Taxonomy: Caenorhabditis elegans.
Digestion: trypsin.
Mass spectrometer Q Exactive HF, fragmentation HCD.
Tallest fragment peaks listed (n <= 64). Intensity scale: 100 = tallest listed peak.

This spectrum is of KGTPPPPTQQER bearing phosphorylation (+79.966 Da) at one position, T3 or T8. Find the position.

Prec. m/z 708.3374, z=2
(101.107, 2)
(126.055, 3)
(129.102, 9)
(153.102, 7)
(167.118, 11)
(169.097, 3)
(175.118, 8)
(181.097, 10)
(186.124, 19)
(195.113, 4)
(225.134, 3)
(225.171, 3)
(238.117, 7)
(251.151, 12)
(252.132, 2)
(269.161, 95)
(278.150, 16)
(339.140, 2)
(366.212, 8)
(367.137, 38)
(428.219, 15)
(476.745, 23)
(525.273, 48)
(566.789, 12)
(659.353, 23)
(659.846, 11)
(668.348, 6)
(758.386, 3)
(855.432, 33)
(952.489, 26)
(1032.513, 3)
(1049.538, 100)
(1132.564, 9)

T3 bears the modification, and the peptide is KGT(+79.97)PPPPTQQER. Localization to T3 is in line with b3 at 367.137, y9^2+ at 525.273 and y9 at 1049.538; localization to T8 is not.

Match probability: 99%
Fragment matches: 101.107 -> a1, 167.118 -> internal PP-CO, 169.097 -> b2-NH3, 175.118 -> y1, 186.124 -> b2, 195.113 -> internal PP, 269.161 -> b3-H3PO4, 339.140 -> a3, 366.212 -> b4-H3PO4, 367.137 -> b3, 428.219 -> y7^2+, 476.745 -> y8^2+, 525.273 -> y9^2+, 566.789 -> y10-H3PO4^2+, 659.353 -> precursor-H3PO4^2+, 758.386 -> y6, 855.432 -> y7, 952.489 -> y8, 1032.513 -> y9-NH3, 1049.538 -> y9, 1132.564 -> y10-H3PO4